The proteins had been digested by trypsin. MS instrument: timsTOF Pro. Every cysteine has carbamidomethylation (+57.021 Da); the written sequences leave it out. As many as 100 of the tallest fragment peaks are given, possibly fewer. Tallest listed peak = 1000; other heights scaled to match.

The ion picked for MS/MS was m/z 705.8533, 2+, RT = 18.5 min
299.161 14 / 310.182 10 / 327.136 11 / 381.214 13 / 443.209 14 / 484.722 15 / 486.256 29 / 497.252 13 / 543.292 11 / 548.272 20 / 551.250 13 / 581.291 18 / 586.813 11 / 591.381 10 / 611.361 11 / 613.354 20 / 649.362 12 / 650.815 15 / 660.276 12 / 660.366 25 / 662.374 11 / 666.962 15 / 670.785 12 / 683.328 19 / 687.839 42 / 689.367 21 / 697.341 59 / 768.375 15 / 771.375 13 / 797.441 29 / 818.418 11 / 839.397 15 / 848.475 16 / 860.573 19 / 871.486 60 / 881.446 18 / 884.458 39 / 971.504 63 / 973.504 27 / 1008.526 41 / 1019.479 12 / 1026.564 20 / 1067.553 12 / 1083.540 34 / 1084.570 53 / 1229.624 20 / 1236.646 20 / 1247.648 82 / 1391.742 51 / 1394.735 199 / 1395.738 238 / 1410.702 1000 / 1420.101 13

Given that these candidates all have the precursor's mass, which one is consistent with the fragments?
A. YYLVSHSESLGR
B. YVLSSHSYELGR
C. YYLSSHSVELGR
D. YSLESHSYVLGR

C
Count the b and y ions that match: 5 for A, 1 for B, 8 for C and 1 for D.

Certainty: confident
Marked peaks: 660.366 -> y6, 797.441 -> y7, 884.458 -> y8, 971.504 -> y9, 486.256 -> y9²⁺, 1084.570 -> y10, 1247.648 -> y11, 327.136 -> b2, 1067.553 -> y10-NH3, 1229.624 -> y11-H2O, 581.291 -> b10-H2O²⁺, 697.341 -> prec-NH3²⁺, 1410.702 -> prec